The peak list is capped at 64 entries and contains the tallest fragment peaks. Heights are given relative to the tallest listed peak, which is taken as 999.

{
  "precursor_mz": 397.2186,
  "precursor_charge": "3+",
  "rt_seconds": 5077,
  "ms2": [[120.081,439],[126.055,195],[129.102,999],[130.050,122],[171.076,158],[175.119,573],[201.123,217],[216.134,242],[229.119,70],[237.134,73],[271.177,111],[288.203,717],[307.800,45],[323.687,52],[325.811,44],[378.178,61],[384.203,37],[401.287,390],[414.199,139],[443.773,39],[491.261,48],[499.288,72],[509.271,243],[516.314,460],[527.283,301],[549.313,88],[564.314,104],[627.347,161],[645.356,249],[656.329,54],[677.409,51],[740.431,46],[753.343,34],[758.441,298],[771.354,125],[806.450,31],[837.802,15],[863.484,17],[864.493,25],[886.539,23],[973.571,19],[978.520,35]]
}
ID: ESSKLEDLLR (prob. 0.99)
Mods: none
Error: -0.9 ppm
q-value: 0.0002
Precursor neutral mass: 1188.634 Da
Interpreted peaks:
175.119,y1
201.123,int DL-CO
216.134,int SK
229.119,int DL
271.177,y2-NH3
288.203,y2
401.287,y3
414.199,b4-H2O
443.773,y7^2+
499.288,y4-NH3
516.314,y4
527.283,b5-H2O
627.347,y5-H2O
645.356,y5
656.329,b6-H2O
740.431,y6-H2O
758.441,y6
771.354,b7-H2O
886.539,y7
973.571,y8

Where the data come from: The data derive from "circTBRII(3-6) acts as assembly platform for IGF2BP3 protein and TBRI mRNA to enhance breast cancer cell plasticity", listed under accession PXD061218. The sample material stems from Homo sapiens. The sample: strain: MDA-MB-231; material: cell lysate; extract: RNA pull-down with biotinylated antisense probe, on-bead tryptic digest. Enzyme used for proteolysis: trypsin. Acquisition details: instrument Orbitrap Exploris 480, fragmentation HCD.